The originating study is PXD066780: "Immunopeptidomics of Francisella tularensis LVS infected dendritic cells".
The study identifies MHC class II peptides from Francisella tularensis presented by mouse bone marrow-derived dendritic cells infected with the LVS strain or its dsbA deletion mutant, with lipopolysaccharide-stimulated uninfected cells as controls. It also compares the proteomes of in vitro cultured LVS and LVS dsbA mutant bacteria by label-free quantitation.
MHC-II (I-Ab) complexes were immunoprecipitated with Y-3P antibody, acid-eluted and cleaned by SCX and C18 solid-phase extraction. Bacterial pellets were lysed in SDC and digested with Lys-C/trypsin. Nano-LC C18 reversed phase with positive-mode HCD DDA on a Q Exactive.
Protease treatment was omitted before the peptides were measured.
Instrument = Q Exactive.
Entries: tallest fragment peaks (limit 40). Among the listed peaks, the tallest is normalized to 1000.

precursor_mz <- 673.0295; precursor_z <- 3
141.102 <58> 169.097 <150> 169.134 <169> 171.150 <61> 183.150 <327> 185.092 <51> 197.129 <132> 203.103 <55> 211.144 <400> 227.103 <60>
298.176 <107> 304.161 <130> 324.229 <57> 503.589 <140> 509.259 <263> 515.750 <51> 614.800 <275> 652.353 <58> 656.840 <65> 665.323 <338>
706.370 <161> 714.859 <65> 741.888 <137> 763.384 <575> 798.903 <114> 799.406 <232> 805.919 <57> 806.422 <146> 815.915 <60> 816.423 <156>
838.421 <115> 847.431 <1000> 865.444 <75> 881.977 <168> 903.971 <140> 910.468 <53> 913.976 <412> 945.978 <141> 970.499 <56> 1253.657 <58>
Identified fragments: 304.161 is y2 +RE, 515.750 is y9++, 614.800 is y11++ +PT, 665.323 is y12++ +T, 714.859 is y13++ +V, 763.384 is y14++ +P, 798.903 is y15++ +A, 847.431 is y16++ +P, 903.971 is y17++ +L, 211.144 is b2 +LP, 324.229 is b3 +L, 838.421 is y16-H2O++, 183.150 is a2, 141.102 is internal-PA-CO, 169.097 is internal-PA, 169.134 is internal-PV-CO, 185.092 is internal-PS, 197.129 is internal-PV, 298.176 is internal-PVT
Peptide: LPLPAPVTPTPSSSRPDRE
Probability correct: 99%
Could also be: none found
Modified residues: none; Formula: C88H145N25O29; Precursor mass error: +1.3 ppm; Matched intensity: 62%; From protein: Interferon regulatory factor 2 (Irf2, P23906); Organism: Mus musculus; Order not shown by the fragments: L1-P2, P9-T10, P11-D17, R18-E19